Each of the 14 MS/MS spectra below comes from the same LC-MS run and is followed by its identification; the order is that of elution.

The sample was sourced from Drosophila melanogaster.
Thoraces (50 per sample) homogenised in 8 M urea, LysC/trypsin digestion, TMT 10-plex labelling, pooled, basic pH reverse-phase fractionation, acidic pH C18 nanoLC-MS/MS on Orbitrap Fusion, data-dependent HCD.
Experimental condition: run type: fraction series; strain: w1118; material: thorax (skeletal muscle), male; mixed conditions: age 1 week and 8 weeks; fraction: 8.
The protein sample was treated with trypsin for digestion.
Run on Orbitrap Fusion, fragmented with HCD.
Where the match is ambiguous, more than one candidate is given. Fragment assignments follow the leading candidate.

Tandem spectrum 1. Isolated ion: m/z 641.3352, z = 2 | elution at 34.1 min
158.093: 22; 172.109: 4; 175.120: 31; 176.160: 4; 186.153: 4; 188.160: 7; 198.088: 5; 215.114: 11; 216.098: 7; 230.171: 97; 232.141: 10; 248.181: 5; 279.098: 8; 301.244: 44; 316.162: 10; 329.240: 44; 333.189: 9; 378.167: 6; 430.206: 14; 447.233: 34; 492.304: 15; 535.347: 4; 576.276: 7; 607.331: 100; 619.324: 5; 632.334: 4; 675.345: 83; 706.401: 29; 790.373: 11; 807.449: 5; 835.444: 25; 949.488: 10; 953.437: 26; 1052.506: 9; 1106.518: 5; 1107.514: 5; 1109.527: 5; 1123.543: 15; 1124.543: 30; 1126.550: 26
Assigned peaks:
y1+ 175.120
y2+ 232.141
y3+ 333.189
y4+ 447.233
y5+ 576.276
y6+ 675.345
y7+ 790.373
y8+ 953.437
b1+ 329.240
b2+ 492.304
b3+ 607.331
b4+ 706.401
b5+ 835.444
b6+ 949.488
y1-NH3+ 158.093
y2-NH3+ 215.114
y3-NH3+ 316.162
y4-NH3+ 430.206
a1+ 301.244
a5+ 807.449
precursor-H2O++ 632.334
int(NT-H2O) 198.088
int(NT) 216.098
int(YD) 279.098
int(YDV) 378.167
intact tag 230.171
Peptide matches:
1. (+229.16)-VYDVENTGR | firm, 99%
Residues the ladder does not order: none

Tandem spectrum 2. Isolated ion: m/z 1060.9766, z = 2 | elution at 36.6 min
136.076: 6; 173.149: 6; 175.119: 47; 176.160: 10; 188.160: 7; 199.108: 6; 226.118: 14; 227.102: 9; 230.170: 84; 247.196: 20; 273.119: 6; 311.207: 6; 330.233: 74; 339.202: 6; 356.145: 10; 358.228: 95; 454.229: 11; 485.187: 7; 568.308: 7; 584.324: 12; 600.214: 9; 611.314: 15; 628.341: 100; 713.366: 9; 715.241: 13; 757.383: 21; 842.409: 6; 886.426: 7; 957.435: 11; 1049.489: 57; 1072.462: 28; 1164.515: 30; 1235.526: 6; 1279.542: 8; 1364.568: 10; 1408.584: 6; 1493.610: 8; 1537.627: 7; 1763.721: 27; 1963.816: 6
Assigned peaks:
y1+ 175.119
y6+ 628.341
y7+ 757.383
y8+ 886.426
y9+ 1049.489
y10+ 1164.515
y11+ 1279.542
y12+ 1408.584
y13+ 1537.627
y15+ 1763.721
b1+ 358.228
b3+ 584.324
b4+ 713.366
b5+ 842.409
b6+ 957.435
b7+ 1072.462
b8+ 1235.526
b9+ 1364.568
b10+ 1493.610
y2-NH3+ 273.119
y6-NH3+ 611.314
a1+ 330.233
int(PE-CO) 199.108
int(PGA) 226.118
int(PE) 227.102
int(PGAL) 339.202
int(PEE) 356.145
int(PGALD) 454.229
int(PEEE) 485.187
int(PEEED) 600.214
int(PEEEDD) 715.241
immonium Y 136.076
intact tag 230.170
Peptide matches:
1. (+229.16)-QPEEEDDYEEPGALDR | firm, 99%
Residues the ladder does not order: P2-E3, P11-D15

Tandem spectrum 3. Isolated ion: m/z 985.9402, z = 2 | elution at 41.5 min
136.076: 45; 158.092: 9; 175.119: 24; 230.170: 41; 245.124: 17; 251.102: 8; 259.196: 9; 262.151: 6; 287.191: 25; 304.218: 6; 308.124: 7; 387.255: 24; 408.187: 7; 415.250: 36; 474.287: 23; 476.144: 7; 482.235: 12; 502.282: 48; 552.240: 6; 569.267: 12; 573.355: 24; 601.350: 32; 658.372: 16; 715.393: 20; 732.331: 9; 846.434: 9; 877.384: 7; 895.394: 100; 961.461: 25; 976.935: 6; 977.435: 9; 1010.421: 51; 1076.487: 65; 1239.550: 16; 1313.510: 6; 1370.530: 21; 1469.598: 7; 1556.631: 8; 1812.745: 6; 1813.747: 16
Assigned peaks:
y1+ 175.119
y2+ 262.151
y4+ 482.235
y5+ 569.267
y6+ 732.331
y7+ 895.394
y8+ 1010.421
y11+ 1313.510
y12+ 1370.530
y13+ 1469.598
y14+ 1556.631
b1+ 287.191
b2+ 415.250
b3+ 502.282
b4+ 601.350
b5+ 658.372
b6+ 715.393
b7+ 846.434
b8+ 961.461
b9+ 1076.487
b10+ 1239.550
y1-NH3+ 158.092
y2-NH3+ 245.124
y3-NH3+ 408.187
y5-NH3+ 552.240
y7-H2O+ 877.384
a1+ 259.196
a2+ 387.255
a3+ 474.287
a4+ 573.355
precursor-H2O++ 976.935
precursor-NH3++ 977.435
int(YS) 251.102
int(YSG) 308.124
immonium Y 136.076
intact tag 230.170
Peptide matches:
1. (+229.16)-GQSVGGMDDYYSGYSR | firm, 99%
Residues the ladder does not order: G13-Y14

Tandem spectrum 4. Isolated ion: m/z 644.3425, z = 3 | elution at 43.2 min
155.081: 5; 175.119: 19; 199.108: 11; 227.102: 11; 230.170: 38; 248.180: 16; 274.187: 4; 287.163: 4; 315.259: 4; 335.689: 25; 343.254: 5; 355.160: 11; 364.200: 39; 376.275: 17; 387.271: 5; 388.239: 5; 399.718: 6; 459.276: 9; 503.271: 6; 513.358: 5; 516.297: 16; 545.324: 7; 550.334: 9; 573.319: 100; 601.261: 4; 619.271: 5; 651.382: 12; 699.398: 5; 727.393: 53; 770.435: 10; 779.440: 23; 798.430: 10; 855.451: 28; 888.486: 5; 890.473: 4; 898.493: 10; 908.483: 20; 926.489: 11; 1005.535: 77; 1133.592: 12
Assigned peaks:
y1+ 175.119
y2+ 274.187
y3+ 387.271
y4+ 550.334
y5+ 651.382
y6+ 779.440
y7+ 908.483
y8+ 1005.535
y8++ 503.271
y10+ 1133.592
b2+ 388.239
b3+ 459.276
b4+ 516.297
b5+ 573.319
b7+ 727.393
b8+ 798.430
b9+ 855.451
b10+ 926.489
y7-H2O+ 890.473
a5+ 545.324
a7+ 699.398
a8+ 770.435
a10+ 898.493
int(GP) 155.081
int(PE-CO) 199.108
int(PE) 227.102
int(PEQ) 355.160
int(PEQTY) 619.271
intact tag 230.170
Peptide matches:
1. (+229.16)-GTAGGPGAGAPEQTYIVR | firm, 99%
Residues the ladder does not order: G1-T2, P6-G7

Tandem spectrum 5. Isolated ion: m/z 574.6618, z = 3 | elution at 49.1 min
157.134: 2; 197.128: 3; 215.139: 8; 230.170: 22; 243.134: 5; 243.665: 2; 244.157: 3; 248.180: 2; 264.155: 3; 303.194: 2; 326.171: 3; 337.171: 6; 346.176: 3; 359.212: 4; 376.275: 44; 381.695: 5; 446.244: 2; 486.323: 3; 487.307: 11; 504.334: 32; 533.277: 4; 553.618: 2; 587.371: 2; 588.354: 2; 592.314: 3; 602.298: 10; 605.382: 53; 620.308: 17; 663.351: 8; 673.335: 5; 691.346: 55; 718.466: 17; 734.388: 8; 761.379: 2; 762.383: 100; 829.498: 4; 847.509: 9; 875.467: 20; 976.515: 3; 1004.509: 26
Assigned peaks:
y1+ 376.275
y2+ 504.334
y3+ 605.382
y3++ 303.194
y4+ 718.466
y5+ 847.509
b1+ 359.212
b2+ 446.244
b3+ 533.277
b4+ 620.308
b5+ 691.346
b6+ 762.383
b7+ 875.467
b8+ 1004.509
y2-H2O+ 486.323
y2-NH3+ 487.307
y2-NH3++ 244.157
y3-H2O+ 587.371
y3-NH3+ 588.354
y5-H2O+ 829.498
b4-H2O+ 602.298
b5-H2O+ 673.335
a4+ 592.314
a5+ 663.351
a6+ 734.388
a8+ 976.515
int(IT-H2O) 197.128
int(IT) 215.139
int(IE) 243.134
intact tag 230.170
Peptide matches:
1. (+229.16)-ESSSAAIEITQK(+229.16) | firm, 99%
Residues the ladder does not order: none

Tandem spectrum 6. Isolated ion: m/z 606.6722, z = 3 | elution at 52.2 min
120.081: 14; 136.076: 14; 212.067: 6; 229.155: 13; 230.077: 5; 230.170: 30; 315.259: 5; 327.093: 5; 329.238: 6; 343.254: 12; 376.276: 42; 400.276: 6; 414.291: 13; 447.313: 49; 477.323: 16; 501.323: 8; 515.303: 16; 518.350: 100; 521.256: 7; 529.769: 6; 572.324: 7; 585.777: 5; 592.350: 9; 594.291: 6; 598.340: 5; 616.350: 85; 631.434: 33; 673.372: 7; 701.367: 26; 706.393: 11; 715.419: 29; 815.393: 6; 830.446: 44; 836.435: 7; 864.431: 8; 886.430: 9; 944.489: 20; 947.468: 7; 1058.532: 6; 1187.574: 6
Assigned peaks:
y1+ 376.276
y2+ 447.313
y3+ 518.350
y4+ 631.434
b1+ 343.254
b2+ 414.291
b3+ 501.323
b4+ 616.350
b5+ 715.419
b6+ 830.446
b7+ 944.489
b8+ 1058.532
b9+ 1187.574
b4-H2O+ 598.340
a1+ 315.259
int(DN) 230.077
intact tag 230.170
Peptide matches:
1. (+229.16)-IASDVDNNEIAAK(+229.16) | firm, 99%
Residues the ladder does not order: none

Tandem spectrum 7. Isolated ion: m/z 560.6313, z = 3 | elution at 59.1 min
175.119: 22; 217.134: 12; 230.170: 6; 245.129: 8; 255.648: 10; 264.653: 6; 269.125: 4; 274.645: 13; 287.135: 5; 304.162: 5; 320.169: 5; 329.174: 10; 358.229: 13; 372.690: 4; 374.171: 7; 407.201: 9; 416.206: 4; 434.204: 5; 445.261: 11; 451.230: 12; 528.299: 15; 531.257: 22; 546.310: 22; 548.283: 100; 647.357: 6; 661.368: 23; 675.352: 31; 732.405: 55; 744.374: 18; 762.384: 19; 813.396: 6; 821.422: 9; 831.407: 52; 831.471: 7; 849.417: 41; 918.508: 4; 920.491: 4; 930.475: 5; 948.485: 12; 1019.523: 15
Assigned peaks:
y1+ 175.119
y2+ 304.162
y3+ 451.230
y4+ 548.283
y4++ 274.645
y5+ 661.368
y6+ 732.405
y7+ 831.471
y8+ 918.508
b1+ 358.229
b2+ 445.261
b3+ 546.310
b4+ 675.352
b5+ 762.384
b6+ 849.417
b7+ 948.485
b8+ 1019.523
y2-NH3+ 287.135
y3-NH3+ 434.204
y4-NH3+ 531.257
b3-H2O+ 528.299
b5-H2O+ 744.374
b6-H2O+ 831.407
b7-H2O+ 930.475
a4+ 647.357
a6+ 821.422
a7+ 920.491
int(PF-CO) 217.134
int(PF) 245.129
int(PFE) 374.171
intact tag 230.170
Peptide matches:
1. (+229.16)-QSTESSVAIPFER | firm, 99%
Residues the ladder does not order: none

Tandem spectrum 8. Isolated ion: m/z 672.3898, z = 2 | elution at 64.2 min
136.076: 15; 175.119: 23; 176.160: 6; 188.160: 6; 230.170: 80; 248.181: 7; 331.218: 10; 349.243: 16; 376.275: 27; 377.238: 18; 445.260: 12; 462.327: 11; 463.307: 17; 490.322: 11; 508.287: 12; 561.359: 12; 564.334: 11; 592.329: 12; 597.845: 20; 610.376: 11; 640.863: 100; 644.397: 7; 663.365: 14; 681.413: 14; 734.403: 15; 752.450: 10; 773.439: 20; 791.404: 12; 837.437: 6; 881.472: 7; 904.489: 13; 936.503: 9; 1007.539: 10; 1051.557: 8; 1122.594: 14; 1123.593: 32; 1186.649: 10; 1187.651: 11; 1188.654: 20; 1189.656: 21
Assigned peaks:
y1+ 376.275
y2+ 463.307
y3+ 610.376
y4+ 681.413
y5+ 752.450
b1+ 331.218
b2+ 445.260
b3+ 592.329
b4+ 663.365
b5+ 734.403
b6+ 881.472
a3+ 564.334
intact tag 230.170
Peptide matches:
1. (+229.16)-TNFAAFSK(+229.16) | firm, 99%
Residues the ladder does not order: none

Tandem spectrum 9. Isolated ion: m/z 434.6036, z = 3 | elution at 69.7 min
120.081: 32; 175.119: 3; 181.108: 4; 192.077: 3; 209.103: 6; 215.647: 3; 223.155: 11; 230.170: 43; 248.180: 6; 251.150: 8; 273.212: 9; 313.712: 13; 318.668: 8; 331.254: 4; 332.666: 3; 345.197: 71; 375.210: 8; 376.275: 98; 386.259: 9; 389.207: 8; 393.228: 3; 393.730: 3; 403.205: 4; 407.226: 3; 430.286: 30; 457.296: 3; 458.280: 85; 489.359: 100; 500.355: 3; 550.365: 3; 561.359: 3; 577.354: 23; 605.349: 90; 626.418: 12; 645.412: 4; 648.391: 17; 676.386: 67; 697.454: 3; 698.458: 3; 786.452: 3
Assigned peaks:
y1+ 376.275
y2+ 489.359
y3+ 626.418
y3++ 313.712
y4+ 697.454
b1+ 345.197
b2+ 458.280
b3+ 605.349
b4+ 676.386
b5++ 407.226
a2+ 430.286
a3+ 577.354
a4+ 648.391
int(AH-CO) 181.108
int(AH) 209.103
int(HL-CO) 223.155
int(HL) 251.150
immonium F 120.081
intact tag 230.170
Peptide matches:
1. (+229.16)-DIFAHLK(+229.16) | firm, 99%
Residues the ladder does not order: none

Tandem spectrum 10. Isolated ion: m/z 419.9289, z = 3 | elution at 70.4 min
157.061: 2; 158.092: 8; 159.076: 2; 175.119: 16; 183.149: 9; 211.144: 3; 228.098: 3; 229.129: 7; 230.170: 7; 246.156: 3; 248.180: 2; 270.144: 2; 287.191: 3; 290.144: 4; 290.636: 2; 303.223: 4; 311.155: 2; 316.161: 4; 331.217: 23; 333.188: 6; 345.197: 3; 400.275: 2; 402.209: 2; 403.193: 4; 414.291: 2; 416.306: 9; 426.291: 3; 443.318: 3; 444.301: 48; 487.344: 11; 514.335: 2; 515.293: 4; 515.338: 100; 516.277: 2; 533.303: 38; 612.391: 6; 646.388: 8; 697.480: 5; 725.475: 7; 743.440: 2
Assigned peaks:
y1+ 175.119
y2+ 246.156
y3+ 333.188
y5+ 533.303
y6+ 646.388
y7+ 743.440
b1+ 331.217
b2+ 444.301
b3+ 515.338
b4+ 612.391
b5+ 725.475
y1-NH3+ 158.092
y2-NH3+ 229.129
y3-NH3+ 316.161
y4-H2O+ 402.209
y4-NH3+ 403.193
y5-H2O+ 515.293
y5-NH3+ 516.277
b2-H2O+ 426.291
a1+ 303.223
a2+ 416.306
a3+ 487.344
a5+ 697.480
int(SA) 159.076
int(PI-CO) 183.149
int(PI) 211.144
intact tag 230.170
Peptide matches:
1. (+229.16)-TLAPILSSAR | firm, 99%
Residues the ladder does not order: L6-S7

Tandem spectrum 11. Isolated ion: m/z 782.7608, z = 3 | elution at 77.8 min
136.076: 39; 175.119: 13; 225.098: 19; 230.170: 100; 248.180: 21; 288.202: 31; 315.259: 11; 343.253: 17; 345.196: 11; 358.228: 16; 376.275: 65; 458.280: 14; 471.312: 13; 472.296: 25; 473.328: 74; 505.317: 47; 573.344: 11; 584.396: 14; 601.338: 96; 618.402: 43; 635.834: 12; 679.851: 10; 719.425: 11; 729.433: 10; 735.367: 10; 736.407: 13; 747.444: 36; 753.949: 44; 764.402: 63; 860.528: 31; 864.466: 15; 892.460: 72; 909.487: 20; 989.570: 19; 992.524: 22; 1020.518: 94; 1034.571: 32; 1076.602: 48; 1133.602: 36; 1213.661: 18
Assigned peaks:
y1+ 376.275
y2+ 505.317
y3+ 618.402
y4+ 747.444
y5+ 860.528
y6+ 989.570
y7+ 1076.602
y8+ 1213.661
b1+ 343.253
b2+ 472.296
b3+ 601.338
b4+ 764.402
b5+ 892.460
b6+ 1020.518
b7+ 1133.602
b8++ 635.834
y4-H2O+ 729.433
y12-H2O++ 864.466
a1+ 315.259
a3+ 573.344
a4+ 736.407
a6+ 992.524
int(HS) 225.098
immonium Y 136.076
intact tag 230.170
Peptide matches:
1. (+229.16)-LEEYQQIHSELELEK(+229.16) | firm, 99%
Residues the ladder does not order: none

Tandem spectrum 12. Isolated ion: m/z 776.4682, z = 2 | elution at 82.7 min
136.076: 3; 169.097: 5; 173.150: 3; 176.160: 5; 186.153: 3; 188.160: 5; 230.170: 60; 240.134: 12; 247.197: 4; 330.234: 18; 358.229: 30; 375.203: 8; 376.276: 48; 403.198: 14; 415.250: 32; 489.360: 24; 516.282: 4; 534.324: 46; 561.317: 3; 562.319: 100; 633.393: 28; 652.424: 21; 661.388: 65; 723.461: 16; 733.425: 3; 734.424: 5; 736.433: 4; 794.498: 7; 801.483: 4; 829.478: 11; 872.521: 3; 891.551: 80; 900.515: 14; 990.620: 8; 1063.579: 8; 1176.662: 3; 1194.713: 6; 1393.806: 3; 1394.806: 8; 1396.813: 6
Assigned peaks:
y1+ 376.276
y2+ 489.360
y3+ 652.424
y4+ 723.461
y5+ 794.498
y6+ 891.551
y7+ 990.620
y9+ 1194.713
b1+ 358.229
b2+ 415.250
b3+ 562.319
b4+ 661.388
b6+ 829.478
b7+ 900.515
b8+ 1063.579
b9+ 1176.662
a1+ 330.234
a3+ 534.324
a4+ 633.393
a6+ 801.483
a7+ 872.521
int(PA) 169.097
int(PAA) 240.134
int(PAAY) 403.198
int(PAAYI) 516.282
immonium Y 136.076
intact tag 230.170
Peptide matches:
1. (+229.16)-QGFVPAAYIK(+229.16) | firm, 99%
Residues the ladder does not order: none

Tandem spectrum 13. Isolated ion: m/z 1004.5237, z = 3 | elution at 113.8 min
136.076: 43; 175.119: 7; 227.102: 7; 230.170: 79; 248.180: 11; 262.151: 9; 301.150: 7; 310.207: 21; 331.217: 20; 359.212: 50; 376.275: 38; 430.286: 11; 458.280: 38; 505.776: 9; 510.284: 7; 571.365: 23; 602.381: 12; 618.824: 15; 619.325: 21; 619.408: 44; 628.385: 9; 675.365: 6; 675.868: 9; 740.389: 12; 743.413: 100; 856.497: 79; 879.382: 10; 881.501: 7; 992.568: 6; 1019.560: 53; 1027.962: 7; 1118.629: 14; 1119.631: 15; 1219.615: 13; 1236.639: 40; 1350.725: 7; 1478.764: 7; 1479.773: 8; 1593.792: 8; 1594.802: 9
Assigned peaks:
y1+ 376.275
y3+ 619.408
y3++ 310.207
y5+ 881.501
y6++ 505.776
y8+ 1236.639
y8++ 618.824
y9++ 675.365
y10+ 1478.764
y11+ 1593.792
b1+ 359.212
b2+ 458.280
b3+ 571.365
b4+ 628.385
b5+ 743.413
b6+ 856.497
b7+ 1019.560
b8+ 1118.629
y3-NH3+ 602.381
y8-NH3+ 1219.615
a1+ 331.217
a2+ 430.286
int(PE) 227.102
int(VNS) 301.150
immonium Y 136.076
intact tag 230.170
y8++ 13C 619.325
y9++ 13C 675.868
b8+ 13C 1119.631
y10+ 13C 1479.773
y11+ 13C 1594.802
Peptide matches:
1. (+229.16)-EVLGDLYVNSVDELPEEFDSRK(+229.16) | firm, 99%
Residues the ladder does not order: N9-V11, P15-E16, F18-D19, S20-R21

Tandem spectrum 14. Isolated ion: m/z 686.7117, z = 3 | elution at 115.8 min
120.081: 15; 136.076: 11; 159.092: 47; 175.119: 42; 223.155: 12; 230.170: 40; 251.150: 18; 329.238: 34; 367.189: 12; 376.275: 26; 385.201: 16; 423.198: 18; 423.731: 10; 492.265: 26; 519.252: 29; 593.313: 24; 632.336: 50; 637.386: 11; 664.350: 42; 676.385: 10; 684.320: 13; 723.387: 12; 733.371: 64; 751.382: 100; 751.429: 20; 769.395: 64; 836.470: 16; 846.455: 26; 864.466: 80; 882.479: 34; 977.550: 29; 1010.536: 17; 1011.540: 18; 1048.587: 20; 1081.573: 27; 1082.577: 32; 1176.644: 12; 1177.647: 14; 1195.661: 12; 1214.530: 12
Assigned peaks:
y1+ 175.119
y4+ 519.252
y5+ 632.336
y6+ 769.395
y6++ 385.201
y7+ 882.479
y8+ 1010.536
y9+ 1081.573
b2+ 492.265
b3+ 593.313
b4+ 664.350
b5+ 751.382
b6+ 864.466
b7+ 977.550
b8+ 1048.587
b9+ 1176.644
b5-H2O+ 733.371
b6-H2O+ 846.455
a5+ 723.387
a6+ 836.470
int(LH-CO) 223.155
int(LH) 251.150
immonium F 120.081
intact tag 230.170
y8+ 13C 1011.540
y9+ 13C 1082.577
b9+ 13C 1177.647
Peptide matches:
1. (+229.16)-FDTASLLAQLHLQTDR | firm, 99%
Residues the ladder does not order: F1-D2, Q13-D15